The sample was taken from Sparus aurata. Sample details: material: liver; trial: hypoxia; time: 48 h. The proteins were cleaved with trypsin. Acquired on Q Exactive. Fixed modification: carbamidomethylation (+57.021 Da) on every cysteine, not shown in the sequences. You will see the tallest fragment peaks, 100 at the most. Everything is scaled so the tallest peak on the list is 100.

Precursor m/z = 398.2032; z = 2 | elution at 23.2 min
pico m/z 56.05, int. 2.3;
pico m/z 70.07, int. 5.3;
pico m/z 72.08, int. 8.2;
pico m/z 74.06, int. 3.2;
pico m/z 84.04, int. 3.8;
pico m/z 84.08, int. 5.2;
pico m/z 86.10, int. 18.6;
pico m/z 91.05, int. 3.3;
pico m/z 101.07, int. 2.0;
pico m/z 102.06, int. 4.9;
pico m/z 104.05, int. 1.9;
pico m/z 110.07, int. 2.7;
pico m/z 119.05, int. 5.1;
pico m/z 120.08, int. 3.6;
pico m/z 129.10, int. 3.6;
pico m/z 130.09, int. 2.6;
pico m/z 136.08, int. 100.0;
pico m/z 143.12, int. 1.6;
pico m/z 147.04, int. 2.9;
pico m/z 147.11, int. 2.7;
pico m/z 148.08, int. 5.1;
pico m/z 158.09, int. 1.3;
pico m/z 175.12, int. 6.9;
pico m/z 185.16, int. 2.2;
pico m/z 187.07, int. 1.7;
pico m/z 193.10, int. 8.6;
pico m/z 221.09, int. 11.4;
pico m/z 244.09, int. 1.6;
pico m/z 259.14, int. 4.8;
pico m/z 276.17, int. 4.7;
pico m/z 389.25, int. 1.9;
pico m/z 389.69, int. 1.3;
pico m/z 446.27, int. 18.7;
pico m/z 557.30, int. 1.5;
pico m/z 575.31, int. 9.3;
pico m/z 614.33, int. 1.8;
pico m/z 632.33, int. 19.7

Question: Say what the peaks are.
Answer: y1 (175.12), y2 (276.17), y3 (389.25), y4 (446.27), y5 (575.31), y6 (632.33), b2 (221.09), y1-NH3 (158.09), y2-NH3 (259.14), y5-H2O (557.30), y6-H2O (614.33), a2 (193.10), precursor-NH3++ (389.69), internal GE (187.07), internal GEG (244.09), immonium T (74.06), immonium E-H2O (84.04), immonium L/I (86.10), immonium E (102.06), immonium Y (136.08)

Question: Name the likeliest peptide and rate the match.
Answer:
1) YGEGITR | 99%

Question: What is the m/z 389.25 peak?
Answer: That peak, m/z 389.25, is y3: the last 3 residues (ITR), charge 1+.

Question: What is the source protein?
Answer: Crystallin, lambda 1 (CRYL1, A0A671UE50), residues 256 to 262.